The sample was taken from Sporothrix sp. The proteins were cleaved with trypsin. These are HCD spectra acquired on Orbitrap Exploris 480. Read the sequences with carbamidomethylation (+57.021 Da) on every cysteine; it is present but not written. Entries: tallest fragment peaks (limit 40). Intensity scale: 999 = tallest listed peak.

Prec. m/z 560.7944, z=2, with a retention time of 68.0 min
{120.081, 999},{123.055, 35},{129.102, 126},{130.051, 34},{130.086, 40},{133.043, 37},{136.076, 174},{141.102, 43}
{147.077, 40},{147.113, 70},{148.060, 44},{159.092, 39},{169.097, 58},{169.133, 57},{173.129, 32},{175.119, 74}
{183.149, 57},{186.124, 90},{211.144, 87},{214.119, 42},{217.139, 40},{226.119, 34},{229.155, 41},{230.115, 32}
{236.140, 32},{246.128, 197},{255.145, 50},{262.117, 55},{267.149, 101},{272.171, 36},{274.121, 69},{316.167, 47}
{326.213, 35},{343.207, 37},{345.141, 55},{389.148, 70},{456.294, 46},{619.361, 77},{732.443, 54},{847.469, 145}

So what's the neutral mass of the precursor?
Multiplying (m/z − 1.00728) by 2 gives a neutral mass of 1119.574 Da.

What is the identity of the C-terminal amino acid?
R = arginine.

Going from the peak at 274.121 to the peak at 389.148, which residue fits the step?
gap=115.027; residue=aspartate (D); residue mass=115.027

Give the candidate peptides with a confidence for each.
#1 CLDLYLAPR [0.99]

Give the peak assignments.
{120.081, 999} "none",{123.055, 35} "none",{129.102, 126} "none",{130.051, 34} "none",{130.086, 40} "none",{133.043, 37} "a1",{136.076, 174} "immonium Y",{141.102, 43} "none"
{147.077, 40} "none",{147.113, 70} "none",{148.060, 44} "none",{159.092, 39} "none",{169.097, 58} "none",{169.133, 57} "none",{173.129, 32} "none",{175.119, 74} "y1"
{183.149, 57} "none",{186.124, 90} "none",{211.144, 87} "none",{214.119, 42} "none",{217.139, 40} "none",{226.119, 34} "none",{229.155, 41} "none",{230.115, 32} "none"
{236.140, 32} "none",{246.128, 197} "a2",{255.145, 50} "y2-17",{262.117, 55} "none",{267.149, 101} "none",{272.171, 36} "y2",{274.121, 69} "b2",{316.167, 47} "none"
{326.213, 35} "none",{343.207, 37} "y3",{345.141, 55} "none",{389.148, 70} "b3",{456.294, 46} "y4",{619.361, 77} "y5",{732.443, 54} "y6",{847.469, 145} "y7"

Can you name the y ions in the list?
y1, y2, y3, y4, y5, y6 and y7.

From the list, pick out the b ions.
b2 and b3.